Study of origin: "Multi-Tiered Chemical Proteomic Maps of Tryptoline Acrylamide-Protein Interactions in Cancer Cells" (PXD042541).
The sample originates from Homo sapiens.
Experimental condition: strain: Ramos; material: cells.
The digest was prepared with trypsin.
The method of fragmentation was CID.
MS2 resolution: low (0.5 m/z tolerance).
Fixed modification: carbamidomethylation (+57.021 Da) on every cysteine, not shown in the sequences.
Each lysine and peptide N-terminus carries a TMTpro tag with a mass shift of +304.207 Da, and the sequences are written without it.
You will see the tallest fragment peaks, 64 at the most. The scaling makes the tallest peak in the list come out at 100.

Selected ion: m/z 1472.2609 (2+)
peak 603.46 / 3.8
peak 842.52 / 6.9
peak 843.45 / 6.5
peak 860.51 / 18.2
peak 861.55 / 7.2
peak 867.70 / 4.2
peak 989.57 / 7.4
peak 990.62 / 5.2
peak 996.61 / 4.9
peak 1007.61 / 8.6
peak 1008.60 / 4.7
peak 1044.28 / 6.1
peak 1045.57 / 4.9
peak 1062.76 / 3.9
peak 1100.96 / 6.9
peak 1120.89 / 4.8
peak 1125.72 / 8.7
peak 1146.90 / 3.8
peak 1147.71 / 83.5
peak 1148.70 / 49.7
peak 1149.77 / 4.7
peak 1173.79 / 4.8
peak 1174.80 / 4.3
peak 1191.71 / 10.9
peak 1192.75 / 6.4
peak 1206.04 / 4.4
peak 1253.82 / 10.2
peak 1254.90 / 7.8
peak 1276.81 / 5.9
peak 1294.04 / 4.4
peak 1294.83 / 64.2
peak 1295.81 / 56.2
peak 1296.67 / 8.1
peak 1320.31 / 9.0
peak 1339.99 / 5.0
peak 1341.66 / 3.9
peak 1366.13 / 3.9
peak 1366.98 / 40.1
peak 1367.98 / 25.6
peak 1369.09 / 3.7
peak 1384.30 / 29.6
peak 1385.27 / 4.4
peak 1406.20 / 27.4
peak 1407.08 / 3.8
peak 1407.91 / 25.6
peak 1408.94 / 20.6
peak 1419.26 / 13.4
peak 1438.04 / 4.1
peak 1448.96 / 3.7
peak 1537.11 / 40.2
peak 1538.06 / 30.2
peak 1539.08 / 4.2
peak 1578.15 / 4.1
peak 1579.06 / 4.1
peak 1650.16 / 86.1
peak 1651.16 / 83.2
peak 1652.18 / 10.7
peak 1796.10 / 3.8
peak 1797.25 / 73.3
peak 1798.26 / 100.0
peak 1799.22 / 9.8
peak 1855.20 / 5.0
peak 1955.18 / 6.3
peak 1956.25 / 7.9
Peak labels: b3 at 603.46, b5 at 867.70, y9 at 989.57, y9 13C at 990.62, b6 at 996.61, b7 at 1125.72, y11 at 1147.71, y11 13C at 1148.70, b8 at 1253.82, b8 13C at 1254.90, y12-H2O at 1276.81, y12 at 1294.83, y12 13C at 1295.81, b9 at 1366.98, b9 13C at 1367.98, y13 at 1407.91, y13 13C at 1408.94, a10 at 1438.04, b10-NH3 at 1448.96, b11 at 1537.11, b11 13C at 1538.06, y15 at 1578.15, y15 13C at 1579.06, b12 at 1650.16, b12 13C at 1651.16, b13 at 1797.25, b13 13C at 1798.26, b15 at 1955.18, b15 13C at 1956.25
Peptide: NIATYEEQLVALFGTNMDIVEPTA (highly likely)
Formula: C125[13C]7H208N28[15N]2O43S; Calculated mass: 2942.4908 Da; Precursor error: +5.6 ppm; Bonds covered: 10 of 23; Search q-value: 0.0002; From protein: cAMP-dependent protein kinase type II-beta regulatory subunit (PRKAR2B, P31323); Location: 395-418; Taxon: Homo sapiens; Order taken from the database: N1-A3, T4-Y5, V10-A11, G14-T15, N16-A24